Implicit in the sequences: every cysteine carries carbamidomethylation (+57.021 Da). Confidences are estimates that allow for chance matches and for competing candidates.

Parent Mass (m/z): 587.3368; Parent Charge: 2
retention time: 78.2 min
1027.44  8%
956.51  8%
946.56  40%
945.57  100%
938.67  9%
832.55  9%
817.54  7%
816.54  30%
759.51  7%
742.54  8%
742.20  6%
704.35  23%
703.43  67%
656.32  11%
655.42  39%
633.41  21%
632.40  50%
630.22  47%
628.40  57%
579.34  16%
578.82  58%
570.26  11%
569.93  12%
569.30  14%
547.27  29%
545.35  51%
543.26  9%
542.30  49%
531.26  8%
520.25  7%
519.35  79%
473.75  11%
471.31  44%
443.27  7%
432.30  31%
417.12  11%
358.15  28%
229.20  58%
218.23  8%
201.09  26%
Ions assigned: 218.23 [y2 +AK]; 432.30 [y4 +TL]; 519.35 [y5 +S]; 632.40 [y6 +L]; 703.43 [y7 +A]; 816.54 [y8 +L]; 945.57 [y9 +E]; 229.20 [b2 +VE]; 358.15 [b3 +E]; 471.31 [b4 +L]; 542.30 [b5 +A]; 655.42 [b6 +L]; 742.54 [b7 +S]; 956.51 [b9 +TL]; 1027.44 [b10 +A]; 938.67 [b9-H2O]; 443.27 [a4]; 201.09 [a2 or y2-NH3]; 578.82 [precursor-H2O^2+]; 520.25 [y5 13C]; 543.26 [b5 13C]; 633.41 [y6 13C]; 656.32 [b6 13C]; 704.35 [y7 13C]; 817.54 [y8 13C]; 946.56 [y9 13C]
What it could be:
#1 VEELALSTLAK (0.99)
Modifications: none; Elemental formula: C52H92N12O18; Error: -5.3 ppm; Matched intensity: 74%; Bonds covered: 8 of 10; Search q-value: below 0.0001; Source protein: Peptidase M16C associated domain-containing protein (AB1Y20_010073, A0AB34K3E1); Position in protein: 416-426

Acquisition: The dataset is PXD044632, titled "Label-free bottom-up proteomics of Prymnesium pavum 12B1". The sample under study is from Prymnesium parvum. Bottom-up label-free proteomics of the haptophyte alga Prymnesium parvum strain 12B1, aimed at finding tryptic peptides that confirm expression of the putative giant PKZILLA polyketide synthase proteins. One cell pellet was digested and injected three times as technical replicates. Lyophilized cells lysed in urea/SDS buffer, sonicated, reduced (DTT), alkylated (IAA), trypsin digested; nanoLC C18 (150 mm) 183-min gradient, Orbitrap Fusion positive mode, data-dependent HCD with ion-trap MS2. Experimental condition: strain: 12B1; material: lyophilized cell pellet; extract: tryptic peptides (urea/SDS lysate). The proteins were cleaved with trypsin. Precursors were fragmented using CID; instrument: Orbitrap Fusion. Low-resolution MS/MS; allow 0.5 m/z on fragment masses.